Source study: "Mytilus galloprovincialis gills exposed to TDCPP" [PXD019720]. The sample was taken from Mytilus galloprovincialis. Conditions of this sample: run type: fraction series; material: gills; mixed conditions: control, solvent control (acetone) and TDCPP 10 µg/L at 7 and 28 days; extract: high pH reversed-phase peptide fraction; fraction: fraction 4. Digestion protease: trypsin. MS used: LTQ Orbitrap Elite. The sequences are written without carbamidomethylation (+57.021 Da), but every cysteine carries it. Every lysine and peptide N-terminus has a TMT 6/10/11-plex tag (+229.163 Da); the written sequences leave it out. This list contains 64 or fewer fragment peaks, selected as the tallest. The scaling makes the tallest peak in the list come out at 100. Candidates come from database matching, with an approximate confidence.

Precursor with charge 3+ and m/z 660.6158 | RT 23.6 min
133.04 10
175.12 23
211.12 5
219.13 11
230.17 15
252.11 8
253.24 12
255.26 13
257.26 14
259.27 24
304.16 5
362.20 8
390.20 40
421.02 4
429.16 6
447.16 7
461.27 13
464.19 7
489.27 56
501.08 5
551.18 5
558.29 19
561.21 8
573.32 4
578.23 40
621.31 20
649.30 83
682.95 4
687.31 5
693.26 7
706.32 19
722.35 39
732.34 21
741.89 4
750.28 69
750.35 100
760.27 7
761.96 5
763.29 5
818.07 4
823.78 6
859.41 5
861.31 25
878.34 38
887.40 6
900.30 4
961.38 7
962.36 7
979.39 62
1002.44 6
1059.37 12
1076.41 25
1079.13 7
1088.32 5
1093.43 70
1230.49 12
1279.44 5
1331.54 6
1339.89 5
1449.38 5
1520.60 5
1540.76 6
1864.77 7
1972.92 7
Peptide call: CVCTHNTQGDNCER (0.99)
Modified residues: only the fixed ones | Calculated mass: 1978.8247 Da | Precursor mass error: +0.5 ppm | Matched intensity: 76% | Bonds covered: 13 of 13 | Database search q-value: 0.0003 | From protein: Laminin, beta 1 (MGAL_10B068290, A0A8B6D042) | Position in protein: 294-307 | Observed mass: 1978.826 Da | Order not shown by the fragments: none
Interpreted peaks: 133.04 is C(cam) immonium, 175.12 is y1, 230.17 is tag ion, 252.11 is internal HN, 304.16 is y2, 362.20 is a1, 390.20 is b1, 447.16 is y3-NH3, 461.27 is a2, 464.19 is y3, 489.27 is b2, 561.21 is y4-NH3, 578.23 is y4, 621.31 is a3, 649.30 is b3, 693.26 is y5, 722.35 is a4, 732.34 is b4-H2O, 750.28 is y6, 750.35 is b4, 859.41 is a5, 861.31 is y7-NH3, 878.34 is y7, 887.40 is b5, 961.38 is y8-H2O, 962.36 is y8-NH3, 979.39 is y8, 1076.41 is y9-NH3, 1093.43 is y9, 1230.49 is y10, 1331.54 is y11